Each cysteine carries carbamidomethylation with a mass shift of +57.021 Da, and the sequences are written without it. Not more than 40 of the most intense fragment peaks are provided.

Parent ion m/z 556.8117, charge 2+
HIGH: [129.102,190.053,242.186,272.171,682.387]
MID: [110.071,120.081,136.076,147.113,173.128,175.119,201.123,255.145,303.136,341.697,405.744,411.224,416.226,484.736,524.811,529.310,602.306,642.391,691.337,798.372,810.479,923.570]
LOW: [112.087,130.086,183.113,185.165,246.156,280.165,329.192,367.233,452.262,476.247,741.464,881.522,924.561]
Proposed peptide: [Acetyl]-M[Oxidation]LKPALEPR, 99%
Mass error: +2.6 ppm; Cleavages seen: 5 of 8; From protein: Proteasome subunit beta type-10 (PSMB10, P40306); Position in protein: 1-9; Protein's organism: Homo sapiens; Order not fixed by the main ion series: P4-E7
Peak labels:
112.087,immonium R-NH3
175.119,y1
190.053,b1
242.186,int. LK
255.145,y2-NH3
272.171,y2
303.136,b2
341.697,y6++
367.233,b3-CH4SO
405.744,y7++
411.224,int. PALE
524.811,parent-CH4SO++
682.387,y6
810.479,y7
923.570,y8

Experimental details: In terms of species, the sample is from Homo sapiens. Sample conditions: strain: primary erythroid progenitor (CFU-E) cells; material: whole cell lysate; clinical group: healthy donor; treatment: unstimulated, growth factor deprived; method: label-free LC-MS/MS, Q Exactive. Cleaved with trypsin. Method used for fragmentation: HCD.